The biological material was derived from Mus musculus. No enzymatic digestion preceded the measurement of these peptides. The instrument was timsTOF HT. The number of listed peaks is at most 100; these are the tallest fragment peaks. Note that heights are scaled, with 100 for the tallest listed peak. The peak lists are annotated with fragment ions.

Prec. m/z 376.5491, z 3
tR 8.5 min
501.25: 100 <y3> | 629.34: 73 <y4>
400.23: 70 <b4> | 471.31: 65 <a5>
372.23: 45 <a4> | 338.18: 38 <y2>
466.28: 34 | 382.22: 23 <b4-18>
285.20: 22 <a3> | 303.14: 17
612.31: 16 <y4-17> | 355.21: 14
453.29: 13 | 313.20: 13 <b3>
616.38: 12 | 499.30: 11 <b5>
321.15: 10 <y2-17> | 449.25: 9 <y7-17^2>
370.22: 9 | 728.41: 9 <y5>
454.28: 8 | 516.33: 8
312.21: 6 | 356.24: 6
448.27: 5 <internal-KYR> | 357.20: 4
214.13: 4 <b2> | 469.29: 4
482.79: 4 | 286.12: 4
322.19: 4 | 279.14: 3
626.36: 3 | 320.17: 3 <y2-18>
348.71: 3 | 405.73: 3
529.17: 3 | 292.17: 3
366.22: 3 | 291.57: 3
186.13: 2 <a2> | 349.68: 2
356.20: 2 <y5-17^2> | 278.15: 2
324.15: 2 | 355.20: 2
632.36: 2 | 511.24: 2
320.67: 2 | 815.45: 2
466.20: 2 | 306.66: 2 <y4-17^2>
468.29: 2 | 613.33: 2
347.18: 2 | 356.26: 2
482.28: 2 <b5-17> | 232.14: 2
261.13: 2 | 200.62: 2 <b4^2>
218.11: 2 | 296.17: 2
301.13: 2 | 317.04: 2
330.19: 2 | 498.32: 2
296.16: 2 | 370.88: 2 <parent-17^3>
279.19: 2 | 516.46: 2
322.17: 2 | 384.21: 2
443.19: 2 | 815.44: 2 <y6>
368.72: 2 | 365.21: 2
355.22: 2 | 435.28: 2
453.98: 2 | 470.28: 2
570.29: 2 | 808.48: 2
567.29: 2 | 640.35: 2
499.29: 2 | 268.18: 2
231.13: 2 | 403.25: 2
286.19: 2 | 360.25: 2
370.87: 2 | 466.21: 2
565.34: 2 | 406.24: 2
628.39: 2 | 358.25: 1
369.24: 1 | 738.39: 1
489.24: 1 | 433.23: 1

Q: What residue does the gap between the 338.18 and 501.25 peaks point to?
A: Gap: 163.07 | Match: tyrosine (Y) | Residue mass: 163.06

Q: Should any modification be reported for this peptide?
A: No, none to report.

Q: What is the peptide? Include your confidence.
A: RGVSVKYRY
Confidence: 99%
Close rivals: none close

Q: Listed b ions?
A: b2, b3, b4 and b5.

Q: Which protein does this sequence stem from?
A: Glycerophosphocholine phosphodiesterase GPCPD1 (Gpcpd1, Q8C0L9), residues 60 to 68.

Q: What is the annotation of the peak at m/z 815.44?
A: The signal at m/z 815.44 is annotated y6: the last 6 residues (SVKYRY), charge 1+.